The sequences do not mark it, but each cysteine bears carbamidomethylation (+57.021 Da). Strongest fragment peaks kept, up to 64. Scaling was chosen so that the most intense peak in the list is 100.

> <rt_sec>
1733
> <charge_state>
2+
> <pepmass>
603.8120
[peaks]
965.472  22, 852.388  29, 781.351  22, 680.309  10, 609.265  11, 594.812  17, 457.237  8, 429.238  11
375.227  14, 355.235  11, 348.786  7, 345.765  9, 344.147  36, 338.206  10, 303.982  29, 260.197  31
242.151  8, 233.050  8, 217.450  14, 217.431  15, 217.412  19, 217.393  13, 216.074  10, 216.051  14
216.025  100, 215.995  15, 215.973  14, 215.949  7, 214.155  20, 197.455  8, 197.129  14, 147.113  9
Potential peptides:
1) QLLATASCSQK (0.99)
PTMs: only the fixed ones
Molecular formula: C49H87N15O18S
Protein match: Adenylyl cyclase-associated protein (cap1, Q6YBS2)
Position in protein: 82-92
Fragment matches:
- 147.113: y1
- 609.265: y5
- 680.309: y6
- 781.351: y7
- 852.388: y8
- 965.472: y9
- 242.151: b2
- 355.235: b3
- 338.206: b3-NH3
- 214.155: a2
- 594.812: parent-H2O(2+)

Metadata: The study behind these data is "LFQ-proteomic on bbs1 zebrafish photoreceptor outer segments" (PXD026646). The material is from Danio rerio. Sample details: material: photoreceptor outer segments (retina); genotype: wild type sibling; time: adult, 5 months; extract: sucrose gradient enriched outer segments. Digestion was done with trypsin. Instrument = Q Exactive HF; fragmentation = HCD.